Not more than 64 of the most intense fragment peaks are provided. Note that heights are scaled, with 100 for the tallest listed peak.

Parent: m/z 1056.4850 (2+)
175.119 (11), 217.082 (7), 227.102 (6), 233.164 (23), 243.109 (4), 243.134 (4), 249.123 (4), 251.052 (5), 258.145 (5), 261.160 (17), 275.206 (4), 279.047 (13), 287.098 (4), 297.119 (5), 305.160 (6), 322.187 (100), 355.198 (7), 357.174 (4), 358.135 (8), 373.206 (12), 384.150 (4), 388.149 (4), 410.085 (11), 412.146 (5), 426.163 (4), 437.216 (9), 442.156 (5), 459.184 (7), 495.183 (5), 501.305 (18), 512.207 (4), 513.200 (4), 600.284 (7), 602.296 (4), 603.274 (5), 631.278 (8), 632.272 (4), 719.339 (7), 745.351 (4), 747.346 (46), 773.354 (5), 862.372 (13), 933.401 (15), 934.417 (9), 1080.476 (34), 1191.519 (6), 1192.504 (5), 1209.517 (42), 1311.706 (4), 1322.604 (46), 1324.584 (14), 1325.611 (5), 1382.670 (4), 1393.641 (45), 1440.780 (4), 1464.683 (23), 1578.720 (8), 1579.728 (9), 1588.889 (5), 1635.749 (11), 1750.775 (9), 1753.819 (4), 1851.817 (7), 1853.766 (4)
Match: LFTDGNAALEFADFYDFR [99%]
Molecular formula: C99H134N22O30; Theoretical neutral mass: 2110.9636 Da; Backbone bonds with an ion: 15 of 17; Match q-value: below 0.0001; Measured neutral mass: 2110.955 Da; Order taken from the database: L1-F2, F14-Y15
Peak labels: 322.187 = y2, 1322.604 = y10, 747.346 = y5, 1393.641 = y11, 1209.517 = y9, 1080.476 = y8, 233.164 = a2, 1464.683 = y12, 261.160 = b2, 933.401 = y7, 862.372 = y6, 1635.749 = y14, 175.119 = y1, 1750.775 = y15, 1579.728 = y13 iso1, 437.216 = y3, 358.135 = DGNA internal, 1578.720 = y13, 631.278 = b6-NH3, 1851.817 = y16, 217.082 = TD internal, 719.339 = b7, 1191.519 = y9-H2O, 305.160 = y2-NH3, 1192.504 = y9-NH3, 243.134 = LE internal, 388.149 = TDGN internal, 426.163 = DFY internal, 287.098 = DGN internal, 243.109 = GNA internal, 249.123 = FT internal

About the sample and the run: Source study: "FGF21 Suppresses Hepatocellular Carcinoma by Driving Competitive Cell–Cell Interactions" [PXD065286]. Organism(s): Canis lupus familiaris. Sample details: strain: MDCK; material: cells; genotype: FLAG-tagged ASK1 stable expression with tetracycline-inducible Scrib shRNA; extract: biotin switch, anti-FLAG immunoprecipitation of ASK1, trypsin digest. The protease here was trypsin. Instrument used: Q Exactive.